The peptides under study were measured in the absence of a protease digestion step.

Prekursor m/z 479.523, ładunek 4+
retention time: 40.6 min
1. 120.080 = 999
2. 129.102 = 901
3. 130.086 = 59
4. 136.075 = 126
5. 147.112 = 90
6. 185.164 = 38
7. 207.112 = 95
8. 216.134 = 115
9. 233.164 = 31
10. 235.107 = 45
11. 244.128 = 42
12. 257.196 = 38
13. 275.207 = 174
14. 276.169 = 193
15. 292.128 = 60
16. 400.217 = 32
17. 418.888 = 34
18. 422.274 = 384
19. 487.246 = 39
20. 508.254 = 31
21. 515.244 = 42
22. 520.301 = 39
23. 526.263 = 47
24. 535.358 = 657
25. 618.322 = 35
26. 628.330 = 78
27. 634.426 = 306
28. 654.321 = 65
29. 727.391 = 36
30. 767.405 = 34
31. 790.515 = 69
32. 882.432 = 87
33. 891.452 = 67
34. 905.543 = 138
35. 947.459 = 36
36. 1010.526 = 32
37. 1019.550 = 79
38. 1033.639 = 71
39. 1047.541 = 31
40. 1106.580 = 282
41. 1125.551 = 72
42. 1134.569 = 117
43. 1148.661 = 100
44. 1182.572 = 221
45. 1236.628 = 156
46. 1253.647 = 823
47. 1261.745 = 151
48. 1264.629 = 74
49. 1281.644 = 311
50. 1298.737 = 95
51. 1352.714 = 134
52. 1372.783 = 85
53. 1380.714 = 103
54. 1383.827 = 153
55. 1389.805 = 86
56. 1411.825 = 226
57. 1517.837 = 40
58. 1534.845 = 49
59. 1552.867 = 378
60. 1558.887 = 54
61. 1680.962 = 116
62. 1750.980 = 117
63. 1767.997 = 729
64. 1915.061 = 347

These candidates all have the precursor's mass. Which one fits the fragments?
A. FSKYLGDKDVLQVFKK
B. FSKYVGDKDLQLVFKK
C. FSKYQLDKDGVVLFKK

Choice C (FSKYQLDKDGVVLFKK).

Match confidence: 0.99
Peak identities:
120.080 F immonium
129.102 y1-H2O
130.086 y1-NH3
136.075 Y immonium
147.112 y1
207.112 a2
216.134 internal SK
235.107 b2
244.128 internal DK
257.196 y2-H2O
275.207 y2
276.169 internal FK
292.128 internal YQ
400.217 internal KDGV
422.274 y3
508.254 b4-H2O
526.263 b4
535.358 y4
634.426 y5
654.321 b5
767.405 b6
790.515 y7
882.432 b7
905.543 y8
1010.526 b8
1033.639 y9
1125.551 b9
1148.661 y10
1182.572 b10
1253.647 a11
1261.745 y11
1281.644 b11
1352.714 a12
1372.783 y12-NH3
1380.714 b12
1389.805 y12
1534.845 y13-H2O
1552.867 y13
1680.962 y14
1767.997 y15
1915.061 p